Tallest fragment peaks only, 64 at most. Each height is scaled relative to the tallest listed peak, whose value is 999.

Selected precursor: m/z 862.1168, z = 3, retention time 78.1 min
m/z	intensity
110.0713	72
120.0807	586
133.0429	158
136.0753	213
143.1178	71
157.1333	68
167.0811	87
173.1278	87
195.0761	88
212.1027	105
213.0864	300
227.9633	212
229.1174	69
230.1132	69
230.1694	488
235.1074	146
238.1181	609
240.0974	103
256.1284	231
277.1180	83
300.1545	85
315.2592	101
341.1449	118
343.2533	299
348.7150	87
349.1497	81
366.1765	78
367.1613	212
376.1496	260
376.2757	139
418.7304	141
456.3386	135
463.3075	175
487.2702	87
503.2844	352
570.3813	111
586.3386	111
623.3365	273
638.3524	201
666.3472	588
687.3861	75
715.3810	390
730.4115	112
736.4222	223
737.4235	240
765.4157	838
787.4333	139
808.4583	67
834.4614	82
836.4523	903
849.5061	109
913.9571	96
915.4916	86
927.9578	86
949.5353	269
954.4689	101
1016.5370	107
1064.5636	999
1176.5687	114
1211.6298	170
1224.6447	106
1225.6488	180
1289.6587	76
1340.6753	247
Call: [TMT6plex]-LINC[Carbamidomethyl]GQTC[Carbamidomethyl]IAPDYILC[Carbamidomethyl]SK[TMT6plex]
Assignment confidence: 99%
Elemental formula: C106[13C]8H188N26[15N]2O33S3 | Calculated mass: 2583.3265 Da | Precursor mass error: +0.8 ppm | Intensity explained: 24% | Bonds covered: 15 of 17 | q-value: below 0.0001 | Observed mass: 2583.329 Da
Fragment ions:
ion	m/z
immonium C(cam)	133.0429
immonium Y	136.0753
cleaved tag	230.1694
a1	315.2592
b1	343.2533
y1	376.2757
b2	456.3386
y2	463.3075
b3	570.3813
y3	623.3365
b4	730.4115
y4	736.4222
b5	787.4333
y5	849.5061
b6	915.4916
b7	1016.5370
b8	1176.5687
y8	1224.6447
b9	1289.6587

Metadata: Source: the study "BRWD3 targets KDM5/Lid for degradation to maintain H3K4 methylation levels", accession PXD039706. Biological source: Drosophila melanogaster. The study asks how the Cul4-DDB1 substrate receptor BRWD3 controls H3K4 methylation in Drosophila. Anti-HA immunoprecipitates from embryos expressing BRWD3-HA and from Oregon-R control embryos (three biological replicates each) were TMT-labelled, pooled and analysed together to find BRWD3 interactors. Conditions of this sample: material: embryos; time: 18-24 h after egg laying; extract: anti-HA immunoprecipitation; mixed conditions: BRWD3-HA IP and Oregon-R control IP, 3 replicates each. Protease: trypsin. Tandem mass spectra were obtained on Orbitrap Fusion by means of HCD fragmentation.